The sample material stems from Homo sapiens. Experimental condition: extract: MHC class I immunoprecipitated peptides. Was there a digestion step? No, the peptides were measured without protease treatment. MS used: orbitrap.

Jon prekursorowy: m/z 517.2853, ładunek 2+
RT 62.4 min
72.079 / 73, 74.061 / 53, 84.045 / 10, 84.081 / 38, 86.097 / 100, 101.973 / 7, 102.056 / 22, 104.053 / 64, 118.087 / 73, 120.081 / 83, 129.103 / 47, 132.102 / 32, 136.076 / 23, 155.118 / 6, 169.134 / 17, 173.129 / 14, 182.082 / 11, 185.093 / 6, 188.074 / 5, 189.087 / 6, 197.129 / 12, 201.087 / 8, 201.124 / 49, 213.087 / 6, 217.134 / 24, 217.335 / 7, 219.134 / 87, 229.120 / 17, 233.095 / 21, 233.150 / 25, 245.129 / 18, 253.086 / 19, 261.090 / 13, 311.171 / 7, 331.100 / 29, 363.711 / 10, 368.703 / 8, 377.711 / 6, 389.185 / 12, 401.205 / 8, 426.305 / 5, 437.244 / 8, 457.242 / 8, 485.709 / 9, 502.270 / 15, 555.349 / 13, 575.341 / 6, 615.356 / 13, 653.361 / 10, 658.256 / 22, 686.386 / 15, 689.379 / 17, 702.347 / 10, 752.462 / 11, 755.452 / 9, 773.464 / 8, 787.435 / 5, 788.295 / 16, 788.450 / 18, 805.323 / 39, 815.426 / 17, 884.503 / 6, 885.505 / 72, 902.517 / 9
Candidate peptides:
* MEKLLAETV (prob. 99%)
Modifications: none | Explained intensity: 56% | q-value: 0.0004 | Protein: Extended synaptotagmin-1 (ESYT1, Q9BSJ8) | Position in protein: 157-165 | Organism: Homo sapiens | Observed mass: 1032.556 Da | Residues whose order the peaks leave open: none
Ion assignments:
72.079 / 73 [imm(V)], 74.061 / 53 [imm(T)], 84.045 / 10 [imm(E-H2O)], 84.081 / 38 [imm(K-NH3)], 86.097 / 100 [imm(L/I)], 101.973 / 7 [?], 102.056 / 22 [imm(E)], 104.053 / 64 [imm(M)], 118.087 / 73 [y(1)], 120.081 / 83 [?], 129.103 / 47 [?], 132.102 / 32 [?], 136.076 / 23 [?], 155.118 / 6 [?], 169.134 / 17 [?], 173.129 / 14 [?], 182.082 / 11 [?], 185.093 / 6 [?], 188.074 / 5 [?], 189.087 / 6 [?], 197.129 / 12 [?], 201.087 / 8 [internal AE], 201.124 / 49 [y(2)-H2O], 213.087 / 6 [?], 217.134 / 24 [?], 217.335 / 7 [?], 219.134 / 87 [y(2)], 229.120 / 17 [?], 233.095 / 21 [a(2)], 233.150 / 25 [?], 245.129 / 18 [?], 253.086 / 19 [?], 261.090 / 13 [b(2)], 311.171 / 7 [?], 331.100 / 29 [?], 363.711 / 10 [?], 368.703 / 8 [?], 377.711 / 6 [?], 389.185 / 12 [b(3)], 401.205 / 8 [y(4)-H2O], 426.305 / 5 [internal KLLA], 437.244 / 8 [?], 457.242 / 8 [?], 485.709 / 9 [?], 502.270 / 15 [b(4)], 555.349 / 13 [?], 575.341 / 6 [?], 615.356 / 13 [b(5)], 653.361 / 10 [?], 658.256 / 22 [?], 686.386 / 15 [b(6)], 689.379 / 17 [?], 702.347 / 10 [?], 752.462 / 11 [?], 755.452 / 9 [y(7)-H2O], 773.464 / 8 [y(7)], 787.435 / 5 [a(7)], 788.295 / 16 [?], 788.450 / 18 [?], 805.323 / 39 [?], 815.426 / 17 [b(7)], 884.503 / 6 [y(8)-H2O], 885.505 / 72 [y(8)-NH3], 902.517 / 9 [y(8)]